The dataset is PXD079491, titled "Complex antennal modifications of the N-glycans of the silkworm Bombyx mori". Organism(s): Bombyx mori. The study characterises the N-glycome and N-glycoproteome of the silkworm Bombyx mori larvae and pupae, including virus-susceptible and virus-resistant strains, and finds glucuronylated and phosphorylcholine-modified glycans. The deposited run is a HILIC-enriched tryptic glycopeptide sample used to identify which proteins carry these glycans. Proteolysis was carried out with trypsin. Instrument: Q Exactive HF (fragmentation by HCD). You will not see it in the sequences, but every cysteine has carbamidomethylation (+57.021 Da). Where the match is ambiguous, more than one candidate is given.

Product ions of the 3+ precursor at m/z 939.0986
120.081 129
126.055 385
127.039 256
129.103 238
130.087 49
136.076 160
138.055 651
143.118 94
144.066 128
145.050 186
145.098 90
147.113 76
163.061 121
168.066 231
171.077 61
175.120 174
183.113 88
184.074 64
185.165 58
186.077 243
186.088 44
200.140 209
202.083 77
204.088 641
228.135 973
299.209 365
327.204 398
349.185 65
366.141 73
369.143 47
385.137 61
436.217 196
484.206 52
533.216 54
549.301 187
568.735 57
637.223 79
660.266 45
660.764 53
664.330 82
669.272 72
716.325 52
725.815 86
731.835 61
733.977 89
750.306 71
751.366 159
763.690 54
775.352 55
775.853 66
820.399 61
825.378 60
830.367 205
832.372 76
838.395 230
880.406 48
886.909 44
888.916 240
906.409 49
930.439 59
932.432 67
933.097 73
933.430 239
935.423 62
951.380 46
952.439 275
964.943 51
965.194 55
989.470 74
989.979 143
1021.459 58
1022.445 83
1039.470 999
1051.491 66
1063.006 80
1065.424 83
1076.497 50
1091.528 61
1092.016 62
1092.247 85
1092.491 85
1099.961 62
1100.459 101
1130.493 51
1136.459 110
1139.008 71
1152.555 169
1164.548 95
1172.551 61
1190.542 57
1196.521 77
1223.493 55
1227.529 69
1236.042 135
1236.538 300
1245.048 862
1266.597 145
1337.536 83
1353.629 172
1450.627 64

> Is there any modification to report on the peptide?
Yes. Reportable: deamidation on N6.

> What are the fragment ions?
y10 = 1039.470, b3 = 228.135, y24++ = 1245.048, b4 = 327.204, a4 = 299.209, y24-NH3++ = 1236.538, y9 = 952.439, b18++ = 888.916, parent-NH3+++ = 933.430, y8 = 838.395, a3 = 200.140, y4 = 436.217, y5 = 549.301, y1 = 175.120, y13 = 1353.629, y11 = 1152.555, y7 = 751.366, y12 = 1266.597, y24-H2O++ = 1236.042, y10-NH3 = 1022.445, y6 = 664.330, int(PN(deam)GDHD) = 637.223, int(SN) = 202.083, y23++ = 1196.521, b17++ = 832.372, parent-H2O+++ = 933.097, y22++ = 1139.008, b19++ = 932.432, b16++ M+1 = 775.853, y3 = 349.185, int(SN-H2O) = 184.074, int(PN(deam)GD) = 385.137, b15++ = 731.835, y10-H2O = 1021.459, b24++ = 1190.542, b16++ = 775.352, y22-NH3++ = 1130.493, b11 = 1076.497, b18-NH3++ = 880.406, int(NA) = 186.088

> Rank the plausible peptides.
GGLVPN(deam)GDHDLSNNASNISNSSDISSSR (highly likely, 95%)